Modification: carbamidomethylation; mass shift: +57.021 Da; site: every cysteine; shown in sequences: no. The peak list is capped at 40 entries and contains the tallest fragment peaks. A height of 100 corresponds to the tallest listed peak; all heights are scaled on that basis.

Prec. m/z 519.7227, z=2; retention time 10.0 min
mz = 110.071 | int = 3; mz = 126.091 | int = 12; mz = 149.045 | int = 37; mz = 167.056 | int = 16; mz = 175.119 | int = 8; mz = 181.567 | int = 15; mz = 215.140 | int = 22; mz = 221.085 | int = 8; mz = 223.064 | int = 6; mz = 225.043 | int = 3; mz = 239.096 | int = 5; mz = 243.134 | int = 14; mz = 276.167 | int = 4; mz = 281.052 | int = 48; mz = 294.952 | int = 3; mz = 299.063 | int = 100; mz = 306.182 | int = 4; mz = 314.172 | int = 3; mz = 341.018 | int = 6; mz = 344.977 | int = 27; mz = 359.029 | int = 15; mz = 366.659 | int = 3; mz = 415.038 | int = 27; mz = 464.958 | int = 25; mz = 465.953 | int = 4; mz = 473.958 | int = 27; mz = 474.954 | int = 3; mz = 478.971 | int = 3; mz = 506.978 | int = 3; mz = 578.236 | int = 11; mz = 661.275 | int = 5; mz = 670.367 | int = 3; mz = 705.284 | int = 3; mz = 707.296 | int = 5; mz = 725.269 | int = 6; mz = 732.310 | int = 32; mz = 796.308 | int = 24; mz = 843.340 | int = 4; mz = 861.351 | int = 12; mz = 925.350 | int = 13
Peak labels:
* 175.119 = y1 +R
* 578.236 = y4 +NCE
* 725.269 = y5 +M[Oxidation]
* 796.308 = y6 +A
* 925.350 = y7 +E
* 243.134 = b2 +IE
* 314.172 = b3 +A
* 661.275 = y5-CH4SO
* 732.310 = y6-CH4SO
* 861.351 = y7-CH4SO
* 215.140 = a2
Possible sequences:
1. IEAM[Oxidation]NCER [99%]
Chemical formula: C39H67N13O16S2 | Theoretical neutral mass: 1037.4270 Da | Precursor mass error: +3.7 ppm | Protein match: ATP-dependent helicase NAM7 (NAM7, P30771) | Location: 704-711 | Protein's organism: Saccharomyces cerevisiae | Order not shown by the fragments: N5-E7

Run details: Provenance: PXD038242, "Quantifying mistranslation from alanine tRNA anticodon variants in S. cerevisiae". Organism: Saccharomyces cerevisiae. Recorded for this sample: material: cells; medium: medium lacking leucine and uracil. Cleavage enzyme: trypsin. Spectra were recorded on Orbitrap Eclipse using HCD fragmentation.